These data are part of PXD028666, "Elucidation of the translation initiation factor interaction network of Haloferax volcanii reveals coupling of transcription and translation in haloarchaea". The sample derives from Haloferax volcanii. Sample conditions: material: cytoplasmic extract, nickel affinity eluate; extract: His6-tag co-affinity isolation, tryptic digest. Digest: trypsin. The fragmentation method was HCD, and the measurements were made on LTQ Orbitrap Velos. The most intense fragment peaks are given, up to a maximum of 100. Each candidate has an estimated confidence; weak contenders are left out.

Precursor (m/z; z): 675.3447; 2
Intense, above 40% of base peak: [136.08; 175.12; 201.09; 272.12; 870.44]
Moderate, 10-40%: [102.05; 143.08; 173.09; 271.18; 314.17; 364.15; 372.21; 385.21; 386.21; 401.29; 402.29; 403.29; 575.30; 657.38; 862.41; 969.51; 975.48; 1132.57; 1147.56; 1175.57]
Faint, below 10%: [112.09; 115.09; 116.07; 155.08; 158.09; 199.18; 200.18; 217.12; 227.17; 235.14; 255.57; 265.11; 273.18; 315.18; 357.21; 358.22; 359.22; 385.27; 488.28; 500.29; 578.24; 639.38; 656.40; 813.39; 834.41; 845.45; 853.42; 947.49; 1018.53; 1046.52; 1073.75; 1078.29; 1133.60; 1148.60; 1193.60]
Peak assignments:
175.12	y1
488.28	y4
575.30	y10^2
201.09	b2
364.15	b3
862.41	b8
975.48	b9
1046.52	b10
1175.57	b11
158.09	y1-NH3
870.44	y8-NH3
969.51	y9-NH3
1132.57	y10-NH3
173.09	a2
834.41	a8
947.49	a9
1018.53	a10
314.17	internal ELA
102.05	imm(E)
112.09	imm(R-NH3)
136.08	imm(Y)
Putative peptide: AEYVGRGELAER (prob. 99%)
Formula: C57H92N18O20
Mass error: +1.0 ppm
Explained intensity: 54%
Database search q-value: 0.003
From protein: DNA repair and recombination protein RadA (radA, Q48328)
Position in protein: 239-250
Protein's organism: Haloferax volcanii
Observed mass: 1348.675 Da
Order taken from the database: A1-E2, V4-E8